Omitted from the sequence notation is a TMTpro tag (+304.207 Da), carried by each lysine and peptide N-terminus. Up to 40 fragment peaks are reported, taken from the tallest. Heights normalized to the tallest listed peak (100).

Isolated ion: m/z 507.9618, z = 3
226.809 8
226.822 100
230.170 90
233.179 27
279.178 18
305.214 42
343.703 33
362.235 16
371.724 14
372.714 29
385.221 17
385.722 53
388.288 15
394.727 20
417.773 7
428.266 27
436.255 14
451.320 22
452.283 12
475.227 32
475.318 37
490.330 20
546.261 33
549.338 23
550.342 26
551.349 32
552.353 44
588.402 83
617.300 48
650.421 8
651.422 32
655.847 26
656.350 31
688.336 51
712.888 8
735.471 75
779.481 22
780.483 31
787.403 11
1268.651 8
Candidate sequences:
  GILFVAAAGNER, very strong, 99%
PTMs: only the fixed ones
Molecular formula: C62[13C]7H113N17[15N]2O19
Calculated monoisotopic mass: 1520.8636 Da
Matched intensity: 34%
Organism: Bdellovibrio bacteriovorus
Fragment annotation:
226.809 8 ?
226.822 100 ?
230.170 90 ?
233.179 27 ?
279.178 18 ?
305.214 42 cleaved tag
343.703 33 ?
362.235 16 b1
371.724 14 ?
372.714 29 ?
385.221 17 ?
385.722 53 ?
388.288 15 ?
394.727 20 ?
417.773 7 ?
428.266 27 ?
436.255 14 ?
451.320 22 ?
452.283 12 ?
475.227 32 y4
475.318 37 b2
490.330 20 ?
546.261 33 y5
549.338 23 ?
550.342 26 ?
551.349 32 ?
552.353 44 ?
588.402 83 b3
617.300 48 y6
650.421 8 ?
651.422 32 ?
655.847 26 ?
656.350 31 ?
688.336 51 y7
712.888 8 ?
735.471 75 b4
779.481 22 ?
780.483 31 ?
787.403 11 y8
1268.651 8 ?

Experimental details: Species: Bdellovibrio bacteriovorus HD100. Experimental condition: strain: HD100 and K-12 MG1655; material: cell pellet; genotype: wild type; medium: Ca/HEPES buffer. Enzyme used for proteolysis: trypsin. The peptides were measured on Orbitrap Fusion Lumos.